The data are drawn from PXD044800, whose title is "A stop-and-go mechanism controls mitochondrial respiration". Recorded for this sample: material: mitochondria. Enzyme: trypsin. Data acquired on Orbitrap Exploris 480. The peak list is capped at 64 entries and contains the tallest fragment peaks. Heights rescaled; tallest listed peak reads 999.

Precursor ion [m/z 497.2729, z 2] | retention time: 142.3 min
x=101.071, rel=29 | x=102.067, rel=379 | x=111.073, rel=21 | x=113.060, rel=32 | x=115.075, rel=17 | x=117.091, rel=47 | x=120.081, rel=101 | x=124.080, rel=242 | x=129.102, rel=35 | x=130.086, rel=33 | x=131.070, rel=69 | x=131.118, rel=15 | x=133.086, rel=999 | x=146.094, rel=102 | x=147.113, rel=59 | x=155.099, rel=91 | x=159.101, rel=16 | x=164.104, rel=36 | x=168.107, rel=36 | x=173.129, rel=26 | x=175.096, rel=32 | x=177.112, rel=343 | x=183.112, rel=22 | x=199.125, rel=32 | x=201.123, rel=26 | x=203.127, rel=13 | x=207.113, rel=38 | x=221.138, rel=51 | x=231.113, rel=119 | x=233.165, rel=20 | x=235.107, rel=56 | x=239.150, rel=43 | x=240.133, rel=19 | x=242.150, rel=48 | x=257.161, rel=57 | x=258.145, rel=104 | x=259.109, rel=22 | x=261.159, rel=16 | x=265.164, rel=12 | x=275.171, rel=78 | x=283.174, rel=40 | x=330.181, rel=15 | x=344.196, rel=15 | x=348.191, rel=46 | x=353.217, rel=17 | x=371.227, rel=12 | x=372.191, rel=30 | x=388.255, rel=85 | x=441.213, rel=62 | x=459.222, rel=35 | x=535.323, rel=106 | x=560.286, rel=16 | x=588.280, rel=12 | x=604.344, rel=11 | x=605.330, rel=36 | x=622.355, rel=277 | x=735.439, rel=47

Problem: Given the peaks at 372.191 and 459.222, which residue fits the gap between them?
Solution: That is a gap of 87.031, so it matches serine (S) (residue mass 87.032).

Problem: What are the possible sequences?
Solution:
#1 [Gln->pyro-Glu]-QFLSFLQK, 0.99

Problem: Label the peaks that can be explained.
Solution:
101.071	immonium Q
120.081	immonium F
129.102	y1-H2O
130.086	y1-NH3
147.113	y1
231.113	a2
257.161	y2-H2O
258.145	y2-NH3
259.109	b2
275.171	y2
330.181	FLS-H2O internal
344.196	a3
348.191	FLS internal
371.227	y3-NH3
372.191	b3
388.255	y3
441.213	b4-H2O
459.222	b4
535.323	y4
588.280	b5-H2O
604.344	y5-H2O
605.330	y5-NH3
622.355	y5
735.439	y6

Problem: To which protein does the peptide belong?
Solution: MIOREX complex component 9 (MRX9, Q07349), residues 242 to 249.